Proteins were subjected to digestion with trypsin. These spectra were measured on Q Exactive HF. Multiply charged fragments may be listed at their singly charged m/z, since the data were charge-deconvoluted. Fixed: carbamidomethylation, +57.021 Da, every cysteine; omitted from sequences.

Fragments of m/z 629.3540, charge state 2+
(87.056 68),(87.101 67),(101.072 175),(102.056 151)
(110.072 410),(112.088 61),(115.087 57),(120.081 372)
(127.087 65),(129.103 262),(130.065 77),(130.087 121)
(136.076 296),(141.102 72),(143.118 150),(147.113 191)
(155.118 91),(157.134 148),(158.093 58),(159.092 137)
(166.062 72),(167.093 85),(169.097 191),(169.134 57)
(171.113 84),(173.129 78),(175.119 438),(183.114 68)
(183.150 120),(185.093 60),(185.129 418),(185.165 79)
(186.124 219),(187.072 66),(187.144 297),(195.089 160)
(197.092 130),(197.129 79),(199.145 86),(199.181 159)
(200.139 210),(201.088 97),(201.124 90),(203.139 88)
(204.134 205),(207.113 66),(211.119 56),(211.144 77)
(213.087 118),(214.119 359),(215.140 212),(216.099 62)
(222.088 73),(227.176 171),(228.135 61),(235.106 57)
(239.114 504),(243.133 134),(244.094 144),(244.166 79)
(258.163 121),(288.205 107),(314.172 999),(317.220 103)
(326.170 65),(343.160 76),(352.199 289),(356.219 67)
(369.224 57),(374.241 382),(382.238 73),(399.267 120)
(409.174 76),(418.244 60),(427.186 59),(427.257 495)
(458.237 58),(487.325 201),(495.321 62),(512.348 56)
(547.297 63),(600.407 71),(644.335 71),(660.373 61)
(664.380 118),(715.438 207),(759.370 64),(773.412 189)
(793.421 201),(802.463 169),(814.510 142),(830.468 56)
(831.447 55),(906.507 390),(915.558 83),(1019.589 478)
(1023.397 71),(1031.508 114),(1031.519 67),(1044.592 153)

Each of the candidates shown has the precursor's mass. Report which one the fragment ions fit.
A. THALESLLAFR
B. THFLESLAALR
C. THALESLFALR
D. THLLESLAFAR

Choice D (THLLESLAFAR).

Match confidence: 99%
Fragment ions:
- Imm-E, 102.056
- Imm-H, 110.072
- Imm-R-17, 112.088
- Imm-F, 120.081
- y1-17, 158.093
- y1, 175.119
- a2, 211.119
- b2, 239.114
- b3, 352.199
- internal LLE, 356.219
- y6, 664.380
- y7, 793.421
- y8, 906.507
- y9, 1019.589